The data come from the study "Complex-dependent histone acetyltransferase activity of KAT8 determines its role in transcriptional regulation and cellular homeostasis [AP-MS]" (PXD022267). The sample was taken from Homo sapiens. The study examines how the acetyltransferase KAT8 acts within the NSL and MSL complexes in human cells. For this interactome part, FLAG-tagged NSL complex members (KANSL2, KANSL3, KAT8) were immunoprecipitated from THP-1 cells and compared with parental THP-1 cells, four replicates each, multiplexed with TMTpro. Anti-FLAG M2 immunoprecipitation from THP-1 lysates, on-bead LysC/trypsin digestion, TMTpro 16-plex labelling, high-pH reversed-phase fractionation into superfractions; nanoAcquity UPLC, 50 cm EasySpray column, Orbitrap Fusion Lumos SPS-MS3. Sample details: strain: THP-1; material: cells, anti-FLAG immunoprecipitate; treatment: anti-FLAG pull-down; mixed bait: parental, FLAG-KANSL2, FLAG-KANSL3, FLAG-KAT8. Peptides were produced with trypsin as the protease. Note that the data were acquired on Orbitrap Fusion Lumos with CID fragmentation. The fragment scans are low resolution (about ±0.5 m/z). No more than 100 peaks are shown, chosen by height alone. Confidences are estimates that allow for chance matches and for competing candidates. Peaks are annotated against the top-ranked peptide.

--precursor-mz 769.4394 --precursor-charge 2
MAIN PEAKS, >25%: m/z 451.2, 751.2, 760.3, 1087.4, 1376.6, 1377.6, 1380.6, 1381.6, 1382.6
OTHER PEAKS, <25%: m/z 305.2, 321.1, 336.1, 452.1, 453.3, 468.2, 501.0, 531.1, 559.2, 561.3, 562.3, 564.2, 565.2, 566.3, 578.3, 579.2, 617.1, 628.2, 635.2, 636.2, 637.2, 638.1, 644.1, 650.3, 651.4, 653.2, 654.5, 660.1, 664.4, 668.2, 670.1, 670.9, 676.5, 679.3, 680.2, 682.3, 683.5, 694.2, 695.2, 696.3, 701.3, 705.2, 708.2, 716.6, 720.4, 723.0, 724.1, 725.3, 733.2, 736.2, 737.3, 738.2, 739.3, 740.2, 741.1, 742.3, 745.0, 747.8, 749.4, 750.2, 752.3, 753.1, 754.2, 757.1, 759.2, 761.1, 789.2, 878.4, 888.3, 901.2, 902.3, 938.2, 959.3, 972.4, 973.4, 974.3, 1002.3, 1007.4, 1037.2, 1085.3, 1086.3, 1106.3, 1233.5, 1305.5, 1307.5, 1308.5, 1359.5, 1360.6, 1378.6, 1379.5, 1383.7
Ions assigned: y1 at 451.2 | y2-H2O at 561.3 | y2-NH3 at 562.3 | y2 at 579.2 | y3 at 650.3 | y3 isotope at 651.4 | b3 at 660.1 | y4 at 749.4 | y4 isotope at 750.2 | precursor-H2O++ at 760.3 | b4 at 789.2 | y5 at 878.4 | b5 at 888.3 | b6 at 959.3 | y6 at 1007.4 | b7 at 1087.4
First choice: [+304.2071]-PEEEVAQK[+304.2071]
ID confidence: very strong
Not ruled out: n/a
Modifications: a TMTpro tag on the N-terminus and a TMTpro tag on K8
Molecular formula: C55[13C]14H114N12[15N]4O22
Cleavages seen: 6 of 7
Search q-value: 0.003
Protein's organism: Homo sapiens
Residues whose order the peaks leave open: P1-E2